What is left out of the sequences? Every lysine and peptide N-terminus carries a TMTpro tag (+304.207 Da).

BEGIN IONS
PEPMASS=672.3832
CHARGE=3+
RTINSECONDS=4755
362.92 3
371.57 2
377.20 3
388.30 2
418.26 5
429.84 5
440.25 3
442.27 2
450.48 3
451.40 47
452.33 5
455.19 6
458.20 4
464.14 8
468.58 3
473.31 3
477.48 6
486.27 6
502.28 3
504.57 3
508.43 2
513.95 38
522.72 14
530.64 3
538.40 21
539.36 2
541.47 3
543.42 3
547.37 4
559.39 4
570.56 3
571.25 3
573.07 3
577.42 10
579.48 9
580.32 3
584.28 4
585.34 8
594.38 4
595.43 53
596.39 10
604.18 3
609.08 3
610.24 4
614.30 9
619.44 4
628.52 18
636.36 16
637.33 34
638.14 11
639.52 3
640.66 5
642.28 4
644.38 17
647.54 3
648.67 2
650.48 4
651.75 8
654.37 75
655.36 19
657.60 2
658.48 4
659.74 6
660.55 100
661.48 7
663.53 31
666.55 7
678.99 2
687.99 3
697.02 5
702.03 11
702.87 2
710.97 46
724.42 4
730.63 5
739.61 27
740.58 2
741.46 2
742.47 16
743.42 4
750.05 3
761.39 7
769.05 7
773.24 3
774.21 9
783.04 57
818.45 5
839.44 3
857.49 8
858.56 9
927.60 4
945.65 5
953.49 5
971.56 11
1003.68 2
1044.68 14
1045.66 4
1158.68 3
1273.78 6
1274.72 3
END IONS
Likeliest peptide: IELPTSVNDFGSK (very high)
Theoretical neutral mass: 2014.1232 Da | Error: +2.3 ppm | Protein's organism: Drosophila melanogaster | Observed mass: 2014.128 Da
Fragment annotation: 418.26 b1; 451.40 y1; 452.33 y1 isotope; 486.27 y6 2+; 513.95 b7-H2O 2+; 522.72 b7 2+; 538.40 y2; 539.36 y2 isotope; 547.37 b2; 577.42 y3-H2O; 579.48 y8 2+; 595.43 y3; 596.39 y3 isotope; 628.52 b9-H2O 2+; 637.33 b9 2+; 660.55 b3; 661.48 b3 isotope; 702.03 b10-H2O 2+; 710.97 b10 2+; 739.61 b11 2+ or b4-H2O; 742.47 y4; 743.42 y4 isotope; 774.21 b12-H2O 2+; 783.04 b12 2+; 857.49 y5; 858.56 b5; 927.60 b6-H2O; 945.65 b6; 971.56 y6; 1044.68 b7; 1045.66 b7 isotope; 1158.68 b8; 1273.78 b9; 1274.72 b9 isotope

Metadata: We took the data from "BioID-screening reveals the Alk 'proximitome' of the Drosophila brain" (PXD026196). Sample source (organism): Drosophila melanogaster. The study maps proteins in proximity to the receptor tyrosine kinase Alk in the Drosophila larval brain by in vivo proximity labelling with BirA*, TurboID and miniTurbo fused to endogenous Alk via CRISPR/Cas9 knock-in. Biotinylated proteins were enriched on streptavidin and quantified by multiplexed TMTpro LC-MS/MS against control brains. The proteins were cleaved with trypsin. Instrument and fragmentation method: Orbitrap Fusion Lumos, CID. The fragment scans are low resolution (about ±0.5 m/z).